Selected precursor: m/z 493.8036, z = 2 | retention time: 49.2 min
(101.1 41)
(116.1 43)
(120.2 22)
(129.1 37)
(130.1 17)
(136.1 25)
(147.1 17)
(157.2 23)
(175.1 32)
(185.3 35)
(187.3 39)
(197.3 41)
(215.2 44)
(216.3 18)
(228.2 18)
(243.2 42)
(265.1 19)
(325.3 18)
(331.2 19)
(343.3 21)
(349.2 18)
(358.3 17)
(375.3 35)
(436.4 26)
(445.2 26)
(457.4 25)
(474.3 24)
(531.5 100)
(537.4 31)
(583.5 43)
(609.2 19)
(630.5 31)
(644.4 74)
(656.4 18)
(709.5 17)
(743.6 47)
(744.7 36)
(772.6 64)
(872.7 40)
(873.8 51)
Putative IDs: {"LTQLGVTVR": 0.99}
Organism: Deinococcus radiodurans | Order taken from the database: T7-V8
Assignments: [(157.2, "y1-H2O+"), (175.1, "y1+"), (187.3, "a2+"), (197.3, "b2-H2O+"), (215.2, "b2+"), (325.3, "b3-H2O+"), (343.3, "b3+"), (358.3, "y3-NH3+"), (375.3, "y3+"), (457.4, "y4-NH3+"), (474.3, "y4+"), (531.5, "y5+"), (644.4, "y6+"), (772.6, "y7+"), (873.8, "y8+")]

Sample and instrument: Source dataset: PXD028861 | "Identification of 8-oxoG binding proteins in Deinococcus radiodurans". Sample species: Deinococcus radiodurans R1 = ATCC 13939 = DSM 20539. Sample details: strain: R1 (ATCC 13939); material: whole-cell lysate; genotype: wild type; treatment: 8-oxoG-modified RNA bait; medium: TGY; time: harvested at OD600 0.8; extract: RNA affinity pull-down eluate. The proteins had been digested by trypsin. For these spectra the fragmentation method was HCD. Fragment masses are of low resolution, good to about 0.5 m/z.